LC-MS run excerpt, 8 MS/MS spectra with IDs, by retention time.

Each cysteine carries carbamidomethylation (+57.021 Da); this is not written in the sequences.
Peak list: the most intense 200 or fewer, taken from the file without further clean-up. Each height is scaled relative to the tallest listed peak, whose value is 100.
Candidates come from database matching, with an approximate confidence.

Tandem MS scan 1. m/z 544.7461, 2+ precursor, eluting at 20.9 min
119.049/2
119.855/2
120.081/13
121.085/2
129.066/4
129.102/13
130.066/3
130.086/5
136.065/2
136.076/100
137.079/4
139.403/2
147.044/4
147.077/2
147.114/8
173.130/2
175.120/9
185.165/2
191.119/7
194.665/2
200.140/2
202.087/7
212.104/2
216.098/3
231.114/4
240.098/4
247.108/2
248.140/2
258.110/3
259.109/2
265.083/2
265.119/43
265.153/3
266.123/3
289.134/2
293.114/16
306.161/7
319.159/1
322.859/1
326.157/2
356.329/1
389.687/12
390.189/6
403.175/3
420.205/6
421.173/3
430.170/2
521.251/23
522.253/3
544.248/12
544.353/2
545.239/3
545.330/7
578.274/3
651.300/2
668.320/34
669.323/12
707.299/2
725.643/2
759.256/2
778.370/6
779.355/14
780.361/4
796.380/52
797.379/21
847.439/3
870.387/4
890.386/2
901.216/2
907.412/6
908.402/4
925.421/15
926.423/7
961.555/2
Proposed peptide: YEQFTNMR, 0.99
Elemental formula: C47H69N13O15S
Matched intensity: 76%
Stretches of unproven order: none
Peak annotations: y1 175.120 | y2 306.161 | y3 420.205 | y4 521.251 | y5 668.320 | y6 796.380 | y7 925.421 | b2 293.114 | b3 421.173 | y2-NH3 289.134 | y3-NH3 403.175 | y5-NH3 651.300 | y6-H2O 778.370 | y6-NH3 779.355 | y6-H2O++ 389.687 | y7-H2O 907.412 | y7-NH3 908.402 | a2 265.119 | internal-TN 216.098 | internal-EQ-H2O 240.098 | internal-EQ 258.110 | imm. F 120.081 | imm. Y 136.076 | imm. F iso1 121.085 | imm. Y iso1 137.079 | a2 iso1 266.123 | y6-H2O++ iso1 390.189 | y4 iso1 522.253 | y5 iso1 669.323 | y6-NH3 iso1 780.361 | y6 iso1 797.379 | y7 iso1 926.423

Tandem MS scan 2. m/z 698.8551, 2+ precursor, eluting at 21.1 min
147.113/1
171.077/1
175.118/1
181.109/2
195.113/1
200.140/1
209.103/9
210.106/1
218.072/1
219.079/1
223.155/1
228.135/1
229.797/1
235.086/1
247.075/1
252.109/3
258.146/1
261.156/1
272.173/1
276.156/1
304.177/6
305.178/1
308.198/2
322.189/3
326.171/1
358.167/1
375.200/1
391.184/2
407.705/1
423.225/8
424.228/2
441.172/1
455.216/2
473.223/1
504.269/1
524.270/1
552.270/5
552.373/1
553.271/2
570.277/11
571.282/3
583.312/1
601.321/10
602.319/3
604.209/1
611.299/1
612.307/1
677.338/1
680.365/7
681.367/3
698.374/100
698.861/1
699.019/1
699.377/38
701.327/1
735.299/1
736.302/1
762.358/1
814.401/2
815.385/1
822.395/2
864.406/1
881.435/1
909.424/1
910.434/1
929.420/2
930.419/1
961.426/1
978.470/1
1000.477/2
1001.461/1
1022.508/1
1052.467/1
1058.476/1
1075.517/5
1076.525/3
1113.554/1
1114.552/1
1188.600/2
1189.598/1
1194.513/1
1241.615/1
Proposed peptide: HALPNNDFINNK, 0.99
Elemental formula: C61H93N19O19
Matched intensity: 16%
Stretches of unproven order: H1-A2, N5-D7
Peak annotations: y1 147.113 | y2 261.156 | y3 375.200 | y8 978.470 | y9 1075.517 | y10 1188.600 | b2 209.103 | b3 322.189 | b7 762.358 | b8 909.424 | b8++ 455.216 | b9 1022.508 | y3-NH3 358.167 | y8-NH3 961.426 | y11-H2O 1241.615 | b3-H2O 304.177 | a2 181.109 | internal-PNND 441.172 | internal-PNNDFI 701.327 | b2 iso1 210.106 | b3-H2O iso1 305.178 | b8 iso1 910.434 | y9 iso1 1076.525 | y10 iso1 1189.598

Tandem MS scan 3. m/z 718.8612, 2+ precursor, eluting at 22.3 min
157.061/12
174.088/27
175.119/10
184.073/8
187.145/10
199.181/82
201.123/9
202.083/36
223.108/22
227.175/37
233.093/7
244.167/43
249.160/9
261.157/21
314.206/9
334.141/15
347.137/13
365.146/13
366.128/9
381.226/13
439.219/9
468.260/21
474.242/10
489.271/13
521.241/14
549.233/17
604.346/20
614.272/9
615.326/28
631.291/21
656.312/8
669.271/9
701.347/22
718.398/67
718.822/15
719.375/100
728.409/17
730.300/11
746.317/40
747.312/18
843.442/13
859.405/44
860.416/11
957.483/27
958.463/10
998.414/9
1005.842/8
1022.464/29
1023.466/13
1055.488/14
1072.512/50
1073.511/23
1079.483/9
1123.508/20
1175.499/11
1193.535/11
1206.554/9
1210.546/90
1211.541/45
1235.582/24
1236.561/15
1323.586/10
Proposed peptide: IISTYIDNNNNR, 0.99
Elemental formula: C60H97N19O22
Matched intensity: 34%
Stretches of unproven order: none
Peak annotations: y1 175.119 | y5 631.291 | y6 746.317 | y7 859.405 | y8 1022.464 | y9 1123.508 | y10 1210.546 | b2 227.175 | b3 314.206 | y6-NH3++ 365.146 | a2 199.181 | y7 iso1 860.416 | y8 iso1 1023.466 | y10 iso1 1211.541
Probable co-eluting peptide: NSYDNDLFSHPK, charge 2, m/z 718.83; its peaks: b2 202.083 | y2 244.167 | y3 381.226 | y4 468.260 | y5 615.326 | y6 728.409 | y8 957.483 | y9 1072.512

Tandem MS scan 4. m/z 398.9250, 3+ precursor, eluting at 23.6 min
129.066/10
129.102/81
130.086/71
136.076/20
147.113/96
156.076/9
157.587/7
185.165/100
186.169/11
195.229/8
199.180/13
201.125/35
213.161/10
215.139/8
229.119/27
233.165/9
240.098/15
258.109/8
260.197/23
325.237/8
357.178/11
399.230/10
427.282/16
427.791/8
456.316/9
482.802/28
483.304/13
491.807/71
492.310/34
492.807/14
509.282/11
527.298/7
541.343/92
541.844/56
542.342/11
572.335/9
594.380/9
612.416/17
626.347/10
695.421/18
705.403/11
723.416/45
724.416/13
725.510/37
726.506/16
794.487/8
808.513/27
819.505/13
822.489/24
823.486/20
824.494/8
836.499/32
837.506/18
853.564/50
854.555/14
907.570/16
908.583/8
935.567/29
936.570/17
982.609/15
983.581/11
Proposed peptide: IVEQIRPVIK, 0.99
Elemental formula: C55H99N15O14
Matched intensity: 74%
Stretches of unproven order: none
Peak annotations: y1 147.113 | y2 260.197 | y4 456.316 | y5 612.416 | y6 725.510 | y7 853.564 | y7++ 427.282 | y8 982.609 | y8++ 491.807 | y9++ 541.343 | b2 213.161 | b7 836.499 | b8 935.567 | y1-H2O 129.102 | y1-NH3 130.086 | y8-H2O++ 482.802 | a2 185.165 | a8 907.570 | internal-VE-CO 201.125 | internal-VE 229.119 | internal-EQ-H2O 240.098 | internal-EQ 258.109 | internal-VEQ 357.178 | internal-EQIR 527.298 | a2 iso1 186.169 | y8-H2O++ iso1 483.304 | y8++ iso1 492.310 | y8++ iso2 492.807 | y9++ iso1 541.844 | y9++ iso2 542.342 | b7 iso1 837.506 | b8 iso1 936.570

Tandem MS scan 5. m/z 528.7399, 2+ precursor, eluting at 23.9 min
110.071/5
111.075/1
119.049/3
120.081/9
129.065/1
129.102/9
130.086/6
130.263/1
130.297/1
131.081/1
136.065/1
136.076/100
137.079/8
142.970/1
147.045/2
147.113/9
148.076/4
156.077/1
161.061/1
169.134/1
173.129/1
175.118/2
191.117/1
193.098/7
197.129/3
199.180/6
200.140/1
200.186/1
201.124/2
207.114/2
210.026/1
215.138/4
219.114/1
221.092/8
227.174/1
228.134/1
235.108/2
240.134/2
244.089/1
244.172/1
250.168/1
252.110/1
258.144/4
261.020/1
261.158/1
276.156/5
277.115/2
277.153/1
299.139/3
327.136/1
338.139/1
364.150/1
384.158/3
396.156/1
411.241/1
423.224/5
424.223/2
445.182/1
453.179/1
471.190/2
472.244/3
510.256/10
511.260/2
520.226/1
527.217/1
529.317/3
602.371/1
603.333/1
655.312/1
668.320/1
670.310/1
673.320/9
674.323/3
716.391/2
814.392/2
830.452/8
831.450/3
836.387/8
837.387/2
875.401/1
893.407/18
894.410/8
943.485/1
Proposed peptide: YGYYSFEK, 0.99
Elemental formula: C52H65N9O15
Matched intensity: 72%
Stretches of unproven order: none
Peak annotations: y1 147.113 | y2 276.156 | y3 423.224 | y4 510.256 | y5 673.320 | y6 836.387 | y7 893.407 | b2 221.092 | b3 384.158 | y1-H2O 129.102 | y1-NH3 130.086 | y2-H2O 258.144 | y5-H2O 655.312 | y7-H2O 875.401 | a2 193.098 | precursor-NH3++ 520.226 | internal-SF-CO 207.114 | internal-SF 235.108 | internal-YY-CO 299.139 | internal-YY 327.136 | internal-SFE 364.150 | internal-GYYS 471.190 | internal-YSFE 527.217 | imm. F 120.081 | imm. Y 136.076 | imm. Y iso1 137.079 | y4 iso1 511.260 | y5 iso1 674.323 | y6 iso1 837.387 | y7 iso1 894.410

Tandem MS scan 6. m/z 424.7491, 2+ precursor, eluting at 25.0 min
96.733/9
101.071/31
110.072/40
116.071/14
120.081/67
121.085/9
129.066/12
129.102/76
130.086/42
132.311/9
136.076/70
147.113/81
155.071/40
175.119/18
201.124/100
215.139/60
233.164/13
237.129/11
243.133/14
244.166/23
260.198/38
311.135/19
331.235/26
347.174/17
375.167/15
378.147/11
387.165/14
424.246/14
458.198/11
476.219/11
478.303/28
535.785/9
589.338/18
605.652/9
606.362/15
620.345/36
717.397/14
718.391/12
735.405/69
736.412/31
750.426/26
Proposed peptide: IEQFALK, 0.99
Elemental formula: C40H65N9O11
Matched intensity: 54%
Stretches of unproven order: none
Peak annotations: y1 147.113 | y2 260.198 | y3 331.235 | y4 478.303 | y5 606.362 | y6 735.405 | b2 243.133 | y1-H2O 129.102 | y1-NH3 130.086 | y5-NH3 589.338 | y6-H2O 717.397 | a2 215.139 | internal-QFA 347.174 | imm. Q 101.071 | imm. F 120.081 | imm. F iso1 121.085 | y6 iso1 736.412

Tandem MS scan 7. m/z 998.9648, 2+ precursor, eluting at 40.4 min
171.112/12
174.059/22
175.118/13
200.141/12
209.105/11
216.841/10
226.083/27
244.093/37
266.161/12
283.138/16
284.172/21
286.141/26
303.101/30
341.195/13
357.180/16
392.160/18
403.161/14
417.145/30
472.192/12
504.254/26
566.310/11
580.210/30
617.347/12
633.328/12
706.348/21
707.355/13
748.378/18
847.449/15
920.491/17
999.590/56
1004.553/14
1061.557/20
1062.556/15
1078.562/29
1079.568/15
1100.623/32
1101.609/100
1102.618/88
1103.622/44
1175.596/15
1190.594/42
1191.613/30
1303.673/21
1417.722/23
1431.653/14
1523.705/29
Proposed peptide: [Acetyl]-MENYNIEDVVMIYGHK, 0.99
Elemental formula: C88H133N21O28S2
Matched intensity: 35%
Stretches of unproven order: D8-V9, H15-K16
Peak annotations: y2 284.172 | y3 341.195 | y4 504.254 | y5 617.347 | y6 748.378 | y7 847.449 | y9 1061.557 | y10 1190.594 | y11 1303.673 | y12 1417.722 | b1 174.059 | b2 303.101 | b3 417.145 | b4 580.210 | y2-H2O 266.161 | internal-NIE 357.180 | internal-NYN 392.160 | y9 iso1 1062.556

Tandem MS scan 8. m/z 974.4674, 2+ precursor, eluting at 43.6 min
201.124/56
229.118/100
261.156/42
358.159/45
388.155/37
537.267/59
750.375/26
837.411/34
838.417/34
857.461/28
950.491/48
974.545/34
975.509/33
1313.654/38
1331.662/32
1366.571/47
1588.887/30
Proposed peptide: VEEFMTNFISNVFENK, 0.90
Elemental formula: C88H130N20O28S
Matched intensity: 61%
Stretches of unproven order: V1-E2, F4-F8, N11-V12, F13-E14, N15-K16
Peak annotations: y2 261.156 | y4 537.267 | y6 750.375 | y7 837.411 | y8 950.491 | b2 229.118 | b3 358.159 | a2 201.124 | y7 iso1 838.417

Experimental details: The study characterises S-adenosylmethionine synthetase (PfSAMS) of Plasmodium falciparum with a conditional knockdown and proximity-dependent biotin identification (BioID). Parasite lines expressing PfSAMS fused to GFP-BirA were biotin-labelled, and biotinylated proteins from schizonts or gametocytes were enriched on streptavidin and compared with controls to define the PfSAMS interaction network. Recorded for this sample: organism: Plasmodium falciparum; strain: NF54; extract: streptavidin pull-down of biotinylated proteins; method: nanoLC-MS/MS Orbitrap Exploris 480 DDA positive mode. Proteins were digested with trypsin. Fragmentation: HCD.